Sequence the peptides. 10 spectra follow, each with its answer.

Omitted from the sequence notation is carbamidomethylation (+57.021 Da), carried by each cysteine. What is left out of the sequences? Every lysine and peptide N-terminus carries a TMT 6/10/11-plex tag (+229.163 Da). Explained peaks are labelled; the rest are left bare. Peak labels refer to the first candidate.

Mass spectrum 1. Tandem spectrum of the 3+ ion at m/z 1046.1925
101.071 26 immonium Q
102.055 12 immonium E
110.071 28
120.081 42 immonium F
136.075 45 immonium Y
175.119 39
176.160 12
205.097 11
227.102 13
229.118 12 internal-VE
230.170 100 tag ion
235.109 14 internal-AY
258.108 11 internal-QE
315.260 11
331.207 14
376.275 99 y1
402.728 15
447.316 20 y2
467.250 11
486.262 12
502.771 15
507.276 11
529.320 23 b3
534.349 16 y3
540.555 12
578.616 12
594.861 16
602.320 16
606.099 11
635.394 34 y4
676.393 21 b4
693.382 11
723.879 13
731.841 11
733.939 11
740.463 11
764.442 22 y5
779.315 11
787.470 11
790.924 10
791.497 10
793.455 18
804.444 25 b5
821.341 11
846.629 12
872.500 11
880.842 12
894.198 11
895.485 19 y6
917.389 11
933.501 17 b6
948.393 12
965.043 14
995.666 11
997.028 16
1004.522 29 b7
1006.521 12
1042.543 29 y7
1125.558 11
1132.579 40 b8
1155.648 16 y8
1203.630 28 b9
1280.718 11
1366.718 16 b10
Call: AVEFQEAQAYADDNSLLFMETSAK
How sure: 99%
Runners-up: -
Bonds covered: 16 of 23
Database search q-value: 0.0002

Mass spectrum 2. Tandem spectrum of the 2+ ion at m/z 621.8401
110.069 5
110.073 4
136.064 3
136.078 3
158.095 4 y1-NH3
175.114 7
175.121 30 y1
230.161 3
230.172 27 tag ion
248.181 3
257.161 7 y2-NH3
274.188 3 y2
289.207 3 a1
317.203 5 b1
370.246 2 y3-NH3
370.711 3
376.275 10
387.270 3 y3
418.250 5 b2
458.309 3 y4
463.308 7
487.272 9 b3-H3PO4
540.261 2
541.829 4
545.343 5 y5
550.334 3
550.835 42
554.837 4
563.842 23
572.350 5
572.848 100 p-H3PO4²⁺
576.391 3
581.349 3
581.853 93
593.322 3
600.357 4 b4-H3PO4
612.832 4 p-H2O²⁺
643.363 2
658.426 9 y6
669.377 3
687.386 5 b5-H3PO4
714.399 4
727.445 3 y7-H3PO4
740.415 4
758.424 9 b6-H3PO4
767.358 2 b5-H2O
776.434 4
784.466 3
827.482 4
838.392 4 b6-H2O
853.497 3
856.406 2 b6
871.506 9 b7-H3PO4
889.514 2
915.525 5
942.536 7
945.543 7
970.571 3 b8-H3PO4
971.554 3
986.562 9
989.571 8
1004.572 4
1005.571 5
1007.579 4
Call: STS[Phospho]LSALVR
How sure: 99%
Runners-up: -
Bonds covered: 8 of 8

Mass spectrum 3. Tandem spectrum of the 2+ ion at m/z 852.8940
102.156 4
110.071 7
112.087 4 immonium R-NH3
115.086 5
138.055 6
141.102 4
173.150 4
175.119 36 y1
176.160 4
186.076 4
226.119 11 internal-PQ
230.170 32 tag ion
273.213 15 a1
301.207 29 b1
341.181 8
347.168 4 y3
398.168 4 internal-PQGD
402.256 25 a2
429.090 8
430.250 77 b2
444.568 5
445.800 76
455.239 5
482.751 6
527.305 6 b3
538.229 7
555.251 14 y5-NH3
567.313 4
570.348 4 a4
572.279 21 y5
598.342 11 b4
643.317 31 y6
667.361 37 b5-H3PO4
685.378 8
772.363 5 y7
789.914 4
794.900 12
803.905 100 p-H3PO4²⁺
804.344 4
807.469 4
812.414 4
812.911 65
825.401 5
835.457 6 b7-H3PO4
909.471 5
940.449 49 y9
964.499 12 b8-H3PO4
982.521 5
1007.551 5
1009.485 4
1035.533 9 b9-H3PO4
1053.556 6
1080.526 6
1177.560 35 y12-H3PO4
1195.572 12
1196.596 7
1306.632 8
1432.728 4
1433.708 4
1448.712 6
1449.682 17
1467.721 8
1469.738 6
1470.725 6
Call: AEPAS[Phospho]PAEAPQGDR
How sure: 99%
Runners-up: -
Bonds covered: 10 of 13
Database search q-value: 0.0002

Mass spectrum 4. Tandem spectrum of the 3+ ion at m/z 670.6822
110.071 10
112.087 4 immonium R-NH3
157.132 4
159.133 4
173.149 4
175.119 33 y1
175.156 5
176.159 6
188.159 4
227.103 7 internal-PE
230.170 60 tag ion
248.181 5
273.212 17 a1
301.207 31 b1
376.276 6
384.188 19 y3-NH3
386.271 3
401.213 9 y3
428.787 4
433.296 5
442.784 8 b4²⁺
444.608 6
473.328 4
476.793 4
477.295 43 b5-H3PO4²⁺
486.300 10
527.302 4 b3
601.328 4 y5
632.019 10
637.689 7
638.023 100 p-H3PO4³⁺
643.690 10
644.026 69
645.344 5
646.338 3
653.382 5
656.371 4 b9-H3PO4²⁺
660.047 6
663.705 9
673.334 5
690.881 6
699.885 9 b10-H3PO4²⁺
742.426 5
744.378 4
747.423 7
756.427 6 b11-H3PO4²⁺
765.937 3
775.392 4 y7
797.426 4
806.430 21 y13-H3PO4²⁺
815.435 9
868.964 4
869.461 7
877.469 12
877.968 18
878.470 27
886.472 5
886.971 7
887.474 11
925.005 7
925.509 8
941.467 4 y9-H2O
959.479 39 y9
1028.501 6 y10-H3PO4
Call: APEKS[Phospho]PSSSSLPER
How sure: 99%
Runners-up: -
Bonds covered: 8 of 13
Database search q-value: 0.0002

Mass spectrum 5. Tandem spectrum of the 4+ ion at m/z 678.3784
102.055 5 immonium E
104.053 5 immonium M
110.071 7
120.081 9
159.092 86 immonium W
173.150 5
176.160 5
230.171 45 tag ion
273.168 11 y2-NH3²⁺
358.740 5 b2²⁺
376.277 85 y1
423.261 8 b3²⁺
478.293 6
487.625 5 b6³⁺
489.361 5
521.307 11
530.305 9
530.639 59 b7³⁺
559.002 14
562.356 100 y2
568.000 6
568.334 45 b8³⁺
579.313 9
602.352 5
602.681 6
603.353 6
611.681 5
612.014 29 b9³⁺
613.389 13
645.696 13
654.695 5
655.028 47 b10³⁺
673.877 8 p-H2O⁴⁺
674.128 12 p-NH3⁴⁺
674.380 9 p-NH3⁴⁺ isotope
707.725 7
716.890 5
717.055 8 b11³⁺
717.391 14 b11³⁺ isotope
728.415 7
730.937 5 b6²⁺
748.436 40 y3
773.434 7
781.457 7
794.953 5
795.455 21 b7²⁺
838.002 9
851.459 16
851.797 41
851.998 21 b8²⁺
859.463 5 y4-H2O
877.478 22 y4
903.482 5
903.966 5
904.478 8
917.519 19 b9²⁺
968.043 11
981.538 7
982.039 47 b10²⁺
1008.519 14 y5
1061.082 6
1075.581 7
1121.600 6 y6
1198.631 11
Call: KEEEKEELMEWWK
How sure: 99%
Runners-up: -
Bonds covered: 9 of 12
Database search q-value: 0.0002

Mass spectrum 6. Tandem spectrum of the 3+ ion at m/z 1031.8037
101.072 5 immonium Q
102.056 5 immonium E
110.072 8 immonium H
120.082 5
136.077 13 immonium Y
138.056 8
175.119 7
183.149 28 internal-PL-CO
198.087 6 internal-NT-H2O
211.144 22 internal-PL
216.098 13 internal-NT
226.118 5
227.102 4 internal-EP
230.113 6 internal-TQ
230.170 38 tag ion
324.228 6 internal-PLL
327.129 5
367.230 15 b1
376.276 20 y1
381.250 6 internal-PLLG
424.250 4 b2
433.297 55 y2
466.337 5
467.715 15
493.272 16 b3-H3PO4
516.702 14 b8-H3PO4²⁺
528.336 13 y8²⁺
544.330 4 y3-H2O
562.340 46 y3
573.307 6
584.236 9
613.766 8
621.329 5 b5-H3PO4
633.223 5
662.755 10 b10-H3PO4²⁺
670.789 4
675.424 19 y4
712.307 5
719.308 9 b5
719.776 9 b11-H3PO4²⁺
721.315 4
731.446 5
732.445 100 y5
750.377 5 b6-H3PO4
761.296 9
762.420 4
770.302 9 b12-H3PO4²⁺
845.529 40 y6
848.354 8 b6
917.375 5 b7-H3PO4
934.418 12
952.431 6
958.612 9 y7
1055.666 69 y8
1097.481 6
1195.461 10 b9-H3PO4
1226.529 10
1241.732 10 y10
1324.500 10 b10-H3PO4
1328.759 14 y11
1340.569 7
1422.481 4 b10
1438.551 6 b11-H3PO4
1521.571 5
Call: HGS[Phospho]GAES[Phospho]DYENTQSGEPLLGLEGK
How sure: 98%
Runners-up: -
Bonds covered: 15 of 23
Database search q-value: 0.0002

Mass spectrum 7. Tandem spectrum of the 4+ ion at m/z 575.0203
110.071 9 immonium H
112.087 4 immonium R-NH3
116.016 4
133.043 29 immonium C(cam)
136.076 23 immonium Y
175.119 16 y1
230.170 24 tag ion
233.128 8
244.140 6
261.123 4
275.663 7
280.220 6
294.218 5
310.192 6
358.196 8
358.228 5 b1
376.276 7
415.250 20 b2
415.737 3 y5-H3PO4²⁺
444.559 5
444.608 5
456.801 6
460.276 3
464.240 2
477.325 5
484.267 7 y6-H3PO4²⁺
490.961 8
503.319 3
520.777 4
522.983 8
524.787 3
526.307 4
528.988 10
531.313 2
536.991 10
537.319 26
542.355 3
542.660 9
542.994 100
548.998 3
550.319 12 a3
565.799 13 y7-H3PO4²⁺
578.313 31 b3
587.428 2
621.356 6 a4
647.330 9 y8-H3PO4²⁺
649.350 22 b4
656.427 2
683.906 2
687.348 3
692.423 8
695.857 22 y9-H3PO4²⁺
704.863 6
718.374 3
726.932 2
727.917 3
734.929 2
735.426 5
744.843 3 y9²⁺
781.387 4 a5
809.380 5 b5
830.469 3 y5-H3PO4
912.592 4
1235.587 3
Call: QGYACPYYHNS[Phospho]KDR
How sure: 99%
Runners-up: -
Bonds covered: 6 of 13
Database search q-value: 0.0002

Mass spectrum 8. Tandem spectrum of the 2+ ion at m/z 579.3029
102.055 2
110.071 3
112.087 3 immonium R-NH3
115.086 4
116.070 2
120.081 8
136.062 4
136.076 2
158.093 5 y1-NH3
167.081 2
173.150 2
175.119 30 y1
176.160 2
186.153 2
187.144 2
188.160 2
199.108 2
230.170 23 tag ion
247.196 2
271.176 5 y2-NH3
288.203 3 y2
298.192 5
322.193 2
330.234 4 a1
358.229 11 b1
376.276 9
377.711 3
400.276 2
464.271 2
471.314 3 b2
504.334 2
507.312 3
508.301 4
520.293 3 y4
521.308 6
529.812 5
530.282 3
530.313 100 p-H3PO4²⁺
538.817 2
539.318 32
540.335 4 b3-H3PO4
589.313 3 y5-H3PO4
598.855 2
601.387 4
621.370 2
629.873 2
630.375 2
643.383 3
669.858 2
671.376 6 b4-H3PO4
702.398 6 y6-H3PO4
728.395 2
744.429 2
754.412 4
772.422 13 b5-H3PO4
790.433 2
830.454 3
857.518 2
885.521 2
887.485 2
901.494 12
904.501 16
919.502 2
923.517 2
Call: QLS[Phospho]MTLR
How sure: 95%
Runners-up: -
Bonds covered: 5 of 6

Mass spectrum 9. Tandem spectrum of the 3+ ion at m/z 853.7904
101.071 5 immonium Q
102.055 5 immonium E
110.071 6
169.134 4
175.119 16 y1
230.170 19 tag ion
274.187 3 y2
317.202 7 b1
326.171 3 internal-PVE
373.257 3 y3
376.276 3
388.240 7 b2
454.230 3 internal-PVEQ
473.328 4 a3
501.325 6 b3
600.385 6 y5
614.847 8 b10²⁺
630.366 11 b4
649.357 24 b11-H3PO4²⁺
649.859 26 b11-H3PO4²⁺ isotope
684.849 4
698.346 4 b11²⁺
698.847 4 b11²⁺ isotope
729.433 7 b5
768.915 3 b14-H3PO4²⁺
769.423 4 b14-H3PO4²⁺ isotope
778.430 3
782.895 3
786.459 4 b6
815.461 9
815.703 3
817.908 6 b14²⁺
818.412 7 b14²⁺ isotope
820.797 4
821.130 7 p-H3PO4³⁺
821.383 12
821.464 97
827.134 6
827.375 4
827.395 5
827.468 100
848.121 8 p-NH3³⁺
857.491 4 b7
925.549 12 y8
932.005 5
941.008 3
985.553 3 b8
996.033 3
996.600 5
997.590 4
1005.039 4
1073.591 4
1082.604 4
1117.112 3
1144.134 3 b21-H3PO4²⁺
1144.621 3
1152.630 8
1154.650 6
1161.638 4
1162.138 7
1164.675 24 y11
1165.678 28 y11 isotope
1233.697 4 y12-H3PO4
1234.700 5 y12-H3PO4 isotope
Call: SALEVGAQSRS[Phospho]PAAPVEQVVVR
How sure: 98%
Runners-up: -
Bonds covered: 15 of 21
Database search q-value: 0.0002

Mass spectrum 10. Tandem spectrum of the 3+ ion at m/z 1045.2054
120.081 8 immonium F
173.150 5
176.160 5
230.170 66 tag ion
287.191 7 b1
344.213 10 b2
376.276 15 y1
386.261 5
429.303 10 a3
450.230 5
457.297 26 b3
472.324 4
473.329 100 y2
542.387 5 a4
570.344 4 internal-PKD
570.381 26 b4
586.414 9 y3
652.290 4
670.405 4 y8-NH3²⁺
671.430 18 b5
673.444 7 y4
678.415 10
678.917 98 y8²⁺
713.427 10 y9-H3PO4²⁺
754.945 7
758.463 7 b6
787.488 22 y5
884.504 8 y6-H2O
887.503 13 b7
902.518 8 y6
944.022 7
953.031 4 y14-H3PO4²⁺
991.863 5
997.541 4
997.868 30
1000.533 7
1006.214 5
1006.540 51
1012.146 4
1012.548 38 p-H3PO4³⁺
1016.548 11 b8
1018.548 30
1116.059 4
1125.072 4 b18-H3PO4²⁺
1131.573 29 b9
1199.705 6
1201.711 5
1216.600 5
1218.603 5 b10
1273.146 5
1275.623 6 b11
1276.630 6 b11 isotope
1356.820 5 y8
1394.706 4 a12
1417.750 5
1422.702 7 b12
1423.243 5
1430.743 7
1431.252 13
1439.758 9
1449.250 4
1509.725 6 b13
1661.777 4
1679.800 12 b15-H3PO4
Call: GGLLTSEEDSGFSTS[Phospho]PKDNSLPK
How sure: 98%
Runners-up: -
Bonds covered: 20 of 22

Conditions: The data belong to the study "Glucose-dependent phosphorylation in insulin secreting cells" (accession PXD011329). Species: Rattus norvegicus. RIPA lysis, TCEP reduction, iodoacetamide alkylation, methanol/chloroform precipitation, trypsin/LysC digestion, TMT10plex labelling and pooling, TiO2 phosphopeptide enrichment; nano RP-LC MS/MS on an LTQ Orbitrap Elite with C18 PepMap columns. Protein cleavage by trypsin. MS instrument: LTQ Orbitrap Elite.